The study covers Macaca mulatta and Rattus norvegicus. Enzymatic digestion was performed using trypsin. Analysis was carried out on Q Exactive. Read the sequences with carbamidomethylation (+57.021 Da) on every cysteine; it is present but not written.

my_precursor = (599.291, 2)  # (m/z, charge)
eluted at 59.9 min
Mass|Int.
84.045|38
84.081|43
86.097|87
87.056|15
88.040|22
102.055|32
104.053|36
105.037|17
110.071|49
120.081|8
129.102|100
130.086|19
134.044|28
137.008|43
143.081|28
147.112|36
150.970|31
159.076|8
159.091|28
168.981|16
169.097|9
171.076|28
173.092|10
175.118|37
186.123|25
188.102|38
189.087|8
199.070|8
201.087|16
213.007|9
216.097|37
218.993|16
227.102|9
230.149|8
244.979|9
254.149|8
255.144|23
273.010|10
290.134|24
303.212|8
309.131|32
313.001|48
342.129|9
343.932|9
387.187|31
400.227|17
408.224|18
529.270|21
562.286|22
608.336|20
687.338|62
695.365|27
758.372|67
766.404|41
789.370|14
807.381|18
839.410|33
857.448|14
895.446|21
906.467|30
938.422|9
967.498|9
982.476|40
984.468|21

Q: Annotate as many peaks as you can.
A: 147.11 (y1) | 408.22 (y3) | 608.34 (y5) | 695.37 (y6) | 766.40 (y7) | 895.45 (y8) | 982.48 (y9) | 216.10 (b2) | 129.10 (y1-H2O) | 130.09 (y1-NH3) | 199.07 (b2-NH3) | 87.06 (a1) | 188.10 (a2) | 84.05 (E-H2O immonium) | 84.08 (K-NH3 immonium) | 86.10 (L/I immonium) | 102.06 (E immonium) | 120.08 (F immonium)

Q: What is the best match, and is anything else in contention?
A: NTSEASSLNFK 99%
Probable second peptide in the scan: NKTSTTSSMVASAEQPR (3+), giving 175.12 (y1) | 400.23 (y3) | 529.27 (y4) | 687.34 (y6) | 758.37 (y7) | 807.38 (b8) | 857.45 (y8) | 938.42 (b9)